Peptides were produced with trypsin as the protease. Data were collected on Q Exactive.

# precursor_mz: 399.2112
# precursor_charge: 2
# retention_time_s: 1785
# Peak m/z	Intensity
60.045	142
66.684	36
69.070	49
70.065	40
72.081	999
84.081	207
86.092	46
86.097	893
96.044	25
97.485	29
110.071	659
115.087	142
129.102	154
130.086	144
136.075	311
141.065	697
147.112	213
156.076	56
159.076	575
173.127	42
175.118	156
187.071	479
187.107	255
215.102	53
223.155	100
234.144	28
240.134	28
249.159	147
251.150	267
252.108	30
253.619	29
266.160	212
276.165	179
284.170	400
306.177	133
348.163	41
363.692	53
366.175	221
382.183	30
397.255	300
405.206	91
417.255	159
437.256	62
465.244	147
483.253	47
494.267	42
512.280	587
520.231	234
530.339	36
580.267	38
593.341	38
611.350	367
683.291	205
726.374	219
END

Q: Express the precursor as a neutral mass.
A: The expression (m/z − 1.00728) × 2 evaluates to 796.408 Da.

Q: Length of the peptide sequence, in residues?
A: Residue count: 7.

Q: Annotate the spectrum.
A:
m/z 147.112: y1 +K
m/z 284.170: y2 +H
m/z 397.255: y3 +L
m/z 512.280: y4 +D
m/z 611.350: y5 +V
m/z 306.177: y5++
m/z 726.374: y6 +D
m/z 363.692: y6++
m/z 187.071: b2 +AD
m/z 129.102: y1-H2O
m/z 130.086: y1-NH3
m/z 266.160: y2-H2O
m/z 494.267: y4-H2O
m/z 593.341: y5-H2O
m/z 159.076: a2
m/z 187.107: internal-DV-CO
m/z 215.102: internal-DV
m/z 223.155: internal-LH-CO
m/z 251.150: internal-LH
m/z 366.175: internal-DLH
m/z 465.244: internal-VDLH
m/z 72.081: immonium V
m/z 84.081: immonium K-NH3
m/z 86.097: immonium L/I
m/z 110.071: immonium H

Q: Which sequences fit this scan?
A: ADVDLHK (confidence 99%)